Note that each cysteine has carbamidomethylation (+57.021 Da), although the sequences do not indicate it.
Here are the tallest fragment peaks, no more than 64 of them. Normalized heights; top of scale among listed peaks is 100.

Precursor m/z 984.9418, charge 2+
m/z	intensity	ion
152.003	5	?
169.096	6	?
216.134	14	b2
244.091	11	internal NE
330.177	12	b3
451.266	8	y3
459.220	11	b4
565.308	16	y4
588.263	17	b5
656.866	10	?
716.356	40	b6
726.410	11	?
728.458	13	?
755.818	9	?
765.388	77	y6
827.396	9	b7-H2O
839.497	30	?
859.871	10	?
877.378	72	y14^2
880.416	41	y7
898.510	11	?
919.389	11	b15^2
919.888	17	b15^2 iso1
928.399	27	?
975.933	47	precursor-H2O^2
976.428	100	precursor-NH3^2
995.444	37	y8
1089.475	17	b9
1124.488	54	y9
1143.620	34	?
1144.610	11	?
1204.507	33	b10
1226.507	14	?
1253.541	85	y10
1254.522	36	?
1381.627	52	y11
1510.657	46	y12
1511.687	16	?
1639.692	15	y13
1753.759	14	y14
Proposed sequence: SKNEEKEEDDAENYRL
Reliability: near certain, 99%
PTMs: none; Intensity explained: 78%; Bond coverage: 12 of 15; Source protein: Dimethyladenosine transferase 1, mitochondrial (TFB1M, Q8WVM0); Taxon: Homo sapiens; Measured neutral mass: 1967.869 Da; Stretches of unproven order: S1-K2, A11-E12, Y14-R15

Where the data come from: The sample material stems from Homo sapiens. Experimental condition: run type: fraction series; strain: Hep3B; material: cells; health: hepatocellular carcinoma; method: Q Exactive, data-dependent LC-MS/MS; fraction: fraction 4. Peptide fragmentation: HCD.